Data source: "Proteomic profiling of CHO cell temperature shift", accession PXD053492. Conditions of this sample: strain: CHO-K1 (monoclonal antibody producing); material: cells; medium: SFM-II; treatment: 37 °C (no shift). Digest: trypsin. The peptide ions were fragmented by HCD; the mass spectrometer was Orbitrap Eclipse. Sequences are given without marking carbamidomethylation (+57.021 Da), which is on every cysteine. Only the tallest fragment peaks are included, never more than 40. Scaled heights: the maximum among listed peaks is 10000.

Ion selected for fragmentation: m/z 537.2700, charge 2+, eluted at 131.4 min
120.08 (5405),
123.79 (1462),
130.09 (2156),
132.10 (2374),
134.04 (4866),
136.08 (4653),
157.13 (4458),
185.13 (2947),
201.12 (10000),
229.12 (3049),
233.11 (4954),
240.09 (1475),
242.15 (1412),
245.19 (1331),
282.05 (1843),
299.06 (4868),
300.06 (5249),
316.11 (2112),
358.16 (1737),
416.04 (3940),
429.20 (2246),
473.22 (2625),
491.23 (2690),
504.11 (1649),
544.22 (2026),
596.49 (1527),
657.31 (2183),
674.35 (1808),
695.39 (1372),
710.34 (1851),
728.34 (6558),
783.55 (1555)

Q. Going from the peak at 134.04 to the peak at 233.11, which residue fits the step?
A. Subtraction gives 99.07, which matches the residue mass of valine (V) (99.07).

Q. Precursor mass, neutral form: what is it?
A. Multiplying (m/z − 1.00728) by 2 gives a neutral mass of 1072.525 Da.

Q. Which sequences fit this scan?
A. DLADELALVD, probability 0.98

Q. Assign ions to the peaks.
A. y1 134.04, y2 233.11, b2 229.12, b5 544.22, b6 657.31, b7 728.34, b7-H2O 710.34, a2 201.12, int ADE 316.11, int DEL 358.16, int LADE 429.20

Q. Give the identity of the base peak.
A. m/z 201.12 is assigned as a2, that is, the first 2 residues (DL), charge 1+, minus CO.

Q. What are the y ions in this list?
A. y1 and y2.